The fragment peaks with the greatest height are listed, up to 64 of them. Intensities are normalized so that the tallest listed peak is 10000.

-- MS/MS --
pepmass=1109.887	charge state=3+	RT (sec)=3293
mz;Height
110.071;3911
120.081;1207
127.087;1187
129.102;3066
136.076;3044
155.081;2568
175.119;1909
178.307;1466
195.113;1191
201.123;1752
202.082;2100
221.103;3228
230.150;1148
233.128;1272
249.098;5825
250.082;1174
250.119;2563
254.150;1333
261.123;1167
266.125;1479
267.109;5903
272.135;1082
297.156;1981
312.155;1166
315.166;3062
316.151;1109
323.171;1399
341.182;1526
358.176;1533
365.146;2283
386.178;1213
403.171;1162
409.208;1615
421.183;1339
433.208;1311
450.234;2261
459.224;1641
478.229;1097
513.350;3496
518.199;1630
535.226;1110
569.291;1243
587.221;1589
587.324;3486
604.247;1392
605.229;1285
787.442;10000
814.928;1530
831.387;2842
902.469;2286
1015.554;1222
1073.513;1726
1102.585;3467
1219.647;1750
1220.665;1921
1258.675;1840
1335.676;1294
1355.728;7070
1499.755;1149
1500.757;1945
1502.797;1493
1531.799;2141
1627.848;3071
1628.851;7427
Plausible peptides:
1) EHKDSLPPYTK(+43.01)EDLEFPGVSIDSIALNNR - 20%
2) EHK(+43.01)DSLPPYTKEDLEFPGVSIDSIALNNR - 20%
3) anything else - 60%
Measured neutral mass: 3326.639 Da
Fragment annotation under the best match: 110.07 (immonium H); 120.08 (immonium F); 136.08 (immonium Y); 175.12 (y1); 249.10 (b2-H2O); 254.15 (internal PGV); 267.11 (b2); 272.14 (y2-NH3); 316.15 (internal DSL); 341.18 (internal PGVS); 358.18 (internal PPY); 386.18 (y3-NH3); 459.22 (internal PPYT); 569.29 (internal PGVSID); 587.32 (y5); 787.44 (y7); 902.47 (y8); 1015.55 (y9); 1102.59 (y10); 1258.68 (y12); 1355.73 (y13); 1502.80 (y14)

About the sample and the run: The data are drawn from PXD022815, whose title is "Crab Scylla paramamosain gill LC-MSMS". The sample material stems from Scylla paramamosain. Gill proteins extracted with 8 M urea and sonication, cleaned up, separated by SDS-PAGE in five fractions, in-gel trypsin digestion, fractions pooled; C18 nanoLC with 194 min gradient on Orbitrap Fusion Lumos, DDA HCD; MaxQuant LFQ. Proteolytic enzyme: trypsin. Which instrument and fragmentation? Orbitrap Fusion Lumos and HCD.